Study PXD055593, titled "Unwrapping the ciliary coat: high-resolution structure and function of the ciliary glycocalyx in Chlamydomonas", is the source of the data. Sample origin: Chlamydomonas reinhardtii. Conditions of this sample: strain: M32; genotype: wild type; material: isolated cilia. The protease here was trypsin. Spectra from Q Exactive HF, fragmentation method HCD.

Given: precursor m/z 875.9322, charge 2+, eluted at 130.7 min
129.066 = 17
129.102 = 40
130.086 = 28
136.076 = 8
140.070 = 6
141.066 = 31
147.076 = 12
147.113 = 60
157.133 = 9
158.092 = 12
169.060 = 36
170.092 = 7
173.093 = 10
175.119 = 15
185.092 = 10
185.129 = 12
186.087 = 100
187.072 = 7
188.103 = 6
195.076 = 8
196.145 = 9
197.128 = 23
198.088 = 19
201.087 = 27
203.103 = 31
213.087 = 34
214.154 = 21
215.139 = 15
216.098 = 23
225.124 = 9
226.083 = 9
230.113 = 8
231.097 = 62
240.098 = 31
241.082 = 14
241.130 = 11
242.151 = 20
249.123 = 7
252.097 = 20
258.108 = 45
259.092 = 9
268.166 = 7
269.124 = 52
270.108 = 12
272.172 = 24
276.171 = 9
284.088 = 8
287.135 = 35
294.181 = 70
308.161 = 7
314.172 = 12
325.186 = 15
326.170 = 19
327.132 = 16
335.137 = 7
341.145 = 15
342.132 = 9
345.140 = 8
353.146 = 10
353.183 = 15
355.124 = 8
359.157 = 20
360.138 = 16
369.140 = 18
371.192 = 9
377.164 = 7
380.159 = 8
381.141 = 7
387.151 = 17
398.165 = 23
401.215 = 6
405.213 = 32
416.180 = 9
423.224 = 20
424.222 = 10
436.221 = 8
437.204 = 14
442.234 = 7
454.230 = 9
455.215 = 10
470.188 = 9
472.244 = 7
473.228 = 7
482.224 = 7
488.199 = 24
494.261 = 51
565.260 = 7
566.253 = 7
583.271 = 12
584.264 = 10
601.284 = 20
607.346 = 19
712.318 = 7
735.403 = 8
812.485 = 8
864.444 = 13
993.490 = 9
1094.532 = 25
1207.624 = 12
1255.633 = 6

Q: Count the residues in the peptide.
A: The peptide is 15 residues long.

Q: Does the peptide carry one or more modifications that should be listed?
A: No, there is none to report.

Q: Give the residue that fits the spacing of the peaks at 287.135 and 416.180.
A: They sit 129.045 apart, and that matches glutamate (E) (residue mass 129.043).

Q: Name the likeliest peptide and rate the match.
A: ANTEQLTEEQIAEFK (prob. 0.99)

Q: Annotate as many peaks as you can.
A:
147.113 → y_1
294.181 → y_2
423.224 → y_3
494.261 → y_4
607.346 → y_5
735.403 → y_6
864.444 → y_7
993.490 → y_8
1094.532 → y_9
1207.624 → y_10
186.087 → b_2
287.135 → b_3
416.180 → b_4
129.102 → y_1-H2O
130.086 → y_1-NH3
276.171 → y_2-H2O
405.213 → y_3-H2O
169.060 → b_2-NH3
269.124 → b_3-H2O
270.108 → b_3-NH3
398.165 → b_4-H2O
158.092 → a_2
314.172 → int IAE
327.132 → int NTE-H2O
341.145 → int TEQ-H2O
342.132 → int TEE-H2O
345.140 → int NTE
353.183 → int EQL-H2O
359.157 → int TEQ
360.138 → int TEE
369.140 → int EEQ-H2O
371.192 → int EQL
387.151 → int EEQ
472.244 → int TEQL
488.199 → int TEEQ